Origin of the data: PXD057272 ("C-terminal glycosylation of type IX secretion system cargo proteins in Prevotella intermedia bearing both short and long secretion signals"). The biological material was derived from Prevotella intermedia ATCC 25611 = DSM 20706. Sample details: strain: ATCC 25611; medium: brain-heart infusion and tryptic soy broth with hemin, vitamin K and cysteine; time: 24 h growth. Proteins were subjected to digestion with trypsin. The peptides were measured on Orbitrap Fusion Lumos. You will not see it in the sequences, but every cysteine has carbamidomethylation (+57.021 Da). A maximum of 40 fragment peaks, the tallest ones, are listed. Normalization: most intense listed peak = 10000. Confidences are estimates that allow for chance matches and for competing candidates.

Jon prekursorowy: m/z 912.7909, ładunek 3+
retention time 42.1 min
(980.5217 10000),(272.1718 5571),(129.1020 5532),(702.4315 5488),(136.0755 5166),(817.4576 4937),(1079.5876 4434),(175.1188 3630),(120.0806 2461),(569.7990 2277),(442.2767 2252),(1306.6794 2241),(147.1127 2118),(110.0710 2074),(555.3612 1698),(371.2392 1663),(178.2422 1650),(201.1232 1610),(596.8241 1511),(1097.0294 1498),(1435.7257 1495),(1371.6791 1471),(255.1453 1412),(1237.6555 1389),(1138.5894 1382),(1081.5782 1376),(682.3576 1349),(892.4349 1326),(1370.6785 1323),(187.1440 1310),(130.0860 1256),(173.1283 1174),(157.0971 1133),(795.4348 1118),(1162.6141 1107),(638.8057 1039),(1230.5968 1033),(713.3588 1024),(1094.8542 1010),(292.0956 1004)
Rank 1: LSDKTHLTANGVEGSM[Oxidation]VYDFLAVPR (prob. 99%)
Monoisotopic mass: 2735.3589 Da
Mass error: -2.9 ppm
Observed mass: 2735.351 Da
Order not fixed by the main ion series: L1-S2, D3-H6, T8-G11, G14-M16
Annotated peaks: 110.0710 -> imm H, 120.0806 -> imm F, 129.1020 -> int(GV-CO), 136.0755 -> imm Y, 157.0971 -> int(GV), 173.1283 -> a2, 175.1188 -> y1, 201.1232 -> b2, 255.1453 -> y2-NH3, 272.1718 -> y2, 292.0956 -> int(GSM[Oxidation]), 371.2392 -> y3, 442.2767 -> y4, 555.3612 -> y5, 569.7990 -> b11 2+, 682.3576 -> b6, 702.4315 -> y6, 795.4348 -> b7, 817.4576 -> y7, 980.5217 -> y8, 1079.5876 -> y9, 1138.5894 -> b11, 1237.6555 -> b12, 1306.6794 -> y12-CH4SO, 1370.6785 -> y12, 1371.6791 -> y12 M+1, 1435.7257 -> y13-CH4SO